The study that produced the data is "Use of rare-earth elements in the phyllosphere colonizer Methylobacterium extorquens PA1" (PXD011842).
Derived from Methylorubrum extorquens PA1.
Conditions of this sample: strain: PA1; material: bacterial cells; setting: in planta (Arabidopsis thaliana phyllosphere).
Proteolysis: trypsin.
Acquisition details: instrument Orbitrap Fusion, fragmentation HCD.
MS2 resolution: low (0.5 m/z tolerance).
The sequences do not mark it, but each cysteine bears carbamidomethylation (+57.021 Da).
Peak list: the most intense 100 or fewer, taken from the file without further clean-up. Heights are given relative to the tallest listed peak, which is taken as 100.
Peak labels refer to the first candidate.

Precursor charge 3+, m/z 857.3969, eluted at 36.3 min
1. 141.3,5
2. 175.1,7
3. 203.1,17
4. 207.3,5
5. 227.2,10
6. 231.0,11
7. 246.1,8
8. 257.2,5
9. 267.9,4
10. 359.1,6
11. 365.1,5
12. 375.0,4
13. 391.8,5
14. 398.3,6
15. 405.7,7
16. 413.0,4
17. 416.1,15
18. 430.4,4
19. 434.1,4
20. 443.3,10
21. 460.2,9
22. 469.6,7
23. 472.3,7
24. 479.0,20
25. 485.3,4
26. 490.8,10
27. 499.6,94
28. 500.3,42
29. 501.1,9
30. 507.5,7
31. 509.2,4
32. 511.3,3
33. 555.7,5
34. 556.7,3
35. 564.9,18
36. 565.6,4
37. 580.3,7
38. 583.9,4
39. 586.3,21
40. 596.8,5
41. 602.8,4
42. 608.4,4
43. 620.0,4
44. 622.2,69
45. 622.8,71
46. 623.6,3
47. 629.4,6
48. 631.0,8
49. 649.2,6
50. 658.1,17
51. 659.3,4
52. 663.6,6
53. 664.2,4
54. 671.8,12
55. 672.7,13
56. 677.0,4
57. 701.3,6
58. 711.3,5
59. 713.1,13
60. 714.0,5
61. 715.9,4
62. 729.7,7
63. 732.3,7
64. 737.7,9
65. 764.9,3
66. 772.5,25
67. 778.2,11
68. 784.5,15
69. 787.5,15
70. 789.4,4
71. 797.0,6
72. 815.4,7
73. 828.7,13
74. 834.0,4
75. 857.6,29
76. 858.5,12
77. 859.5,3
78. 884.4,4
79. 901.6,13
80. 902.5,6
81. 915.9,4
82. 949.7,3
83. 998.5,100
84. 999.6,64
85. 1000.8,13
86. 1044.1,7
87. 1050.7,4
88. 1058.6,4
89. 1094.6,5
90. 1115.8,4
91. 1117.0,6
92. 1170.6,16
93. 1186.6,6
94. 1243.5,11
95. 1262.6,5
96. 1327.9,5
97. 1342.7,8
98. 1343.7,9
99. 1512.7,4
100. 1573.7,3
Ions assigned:
- y4, 472.3
- y5, 586.3
- y7, 772.5
- y8, 901.6
- y9, 998.5
- y9++, 499.6
- y15, 1512.7
- y23++, 1170.6
- b7, 787.5
- b10, 1058.6
- b12, 1186.6
- b13++, 622.2
- b15++, 737.7
- b16-H2O++, 778.2
- a2, 203.1
- y8 isotope, 902.5
- y9 isotope, 999.6
Match: TEPPQHPATVGAGDDVPEGENPEAR [confident]
Elemental formula: C107H164N32O42
Calculated mass: 2569.1681 Da
Error: +0.3 ppm
Precursor neutral mass: 2569.169 Da
Residues whose order the peaks leave open: T1-E2, P3-P7, A8-V10, G11-A12, G19-E20, P22-R25